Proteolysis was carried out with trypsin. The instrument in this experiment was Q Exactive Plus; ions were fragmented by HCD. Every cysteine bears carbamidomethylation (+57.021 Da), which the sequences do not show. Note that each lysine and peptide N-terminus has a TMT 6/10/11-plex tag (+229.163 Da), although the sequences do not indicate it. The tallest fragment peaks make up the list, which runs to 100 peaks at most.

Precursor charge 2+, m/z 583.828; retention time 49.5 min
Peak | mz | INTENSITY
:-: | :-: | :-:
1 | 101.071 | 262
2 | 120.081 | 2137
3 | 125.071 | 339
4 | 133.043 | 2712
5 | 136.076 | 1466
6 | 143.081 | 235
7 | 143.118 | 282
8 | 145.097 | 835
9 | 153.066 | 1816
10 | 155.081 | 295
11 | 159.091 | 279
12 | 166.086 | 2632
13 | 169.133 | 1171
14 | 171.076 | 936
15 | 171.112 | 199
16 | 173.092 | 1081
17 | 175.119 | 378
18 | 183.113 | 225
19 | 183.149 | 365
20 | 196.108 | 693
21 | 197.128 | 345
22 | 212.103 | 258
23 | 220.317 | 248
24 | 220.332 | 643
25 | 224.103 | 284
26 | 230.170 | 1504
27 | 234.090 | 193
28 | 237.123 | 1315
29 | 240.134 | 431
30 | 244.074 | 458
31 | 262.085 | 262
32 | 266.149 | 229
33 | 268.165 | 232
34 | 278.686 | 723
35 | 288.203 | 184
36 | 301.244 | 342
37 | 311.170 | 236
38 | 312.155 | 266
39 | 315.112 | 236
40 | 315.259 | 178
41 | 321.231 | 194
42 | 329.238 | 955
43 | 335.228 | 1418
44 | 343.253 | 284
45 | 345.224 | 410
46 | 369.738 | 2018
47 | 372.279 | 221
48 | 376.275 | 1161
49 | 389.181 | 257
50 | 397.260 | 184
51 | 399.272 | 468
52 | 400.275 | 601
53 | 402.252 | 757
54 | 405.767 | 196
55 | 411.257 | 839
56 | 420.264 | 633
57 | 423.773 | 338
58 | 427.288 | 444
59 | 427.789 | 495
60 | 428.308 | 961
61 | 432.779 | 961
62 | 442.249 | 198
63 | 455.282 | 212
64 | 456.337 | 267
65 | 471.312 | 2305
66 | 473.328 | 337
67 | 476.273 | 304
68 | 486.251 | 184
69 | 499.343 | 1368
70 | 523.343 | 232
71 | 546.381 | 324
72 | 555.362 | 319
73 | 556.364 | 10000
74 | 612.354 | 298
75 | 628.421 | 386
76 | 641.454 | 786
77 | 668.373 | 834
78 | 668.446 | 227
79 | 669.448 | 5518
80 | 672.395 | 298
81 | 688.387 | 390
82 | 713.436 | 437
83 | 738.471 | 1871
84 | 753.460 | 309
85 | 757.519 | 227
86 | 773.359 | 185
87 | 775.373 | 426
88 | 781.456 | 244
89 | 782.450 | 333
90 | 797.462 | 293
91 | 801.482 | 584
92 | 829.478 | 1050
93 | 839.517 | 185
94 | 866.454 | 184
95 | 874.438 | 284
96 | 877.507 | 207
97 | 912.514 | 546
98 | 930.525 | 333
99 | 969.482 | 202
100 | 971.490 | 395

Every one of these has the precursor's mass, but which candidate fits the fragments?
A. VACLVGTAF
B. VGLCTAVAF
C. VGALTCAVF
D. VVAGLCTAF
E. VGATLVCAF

VVAGLCTAF, candidate D.

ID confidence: 0.99
Annotation:
  166.086 y1
  237.123 y2
  329.238 b1
  428.308 b2
  499.343 b3
  556.364 b4
  669.448 b5
  829.478 b6
  930.525 b7
  912.514 b7-H2O
  301.244 a1
  641.454 a5
  801.482 a6
  120.081 imm F
  133.043 imm C(cam)
  230.170 tag ion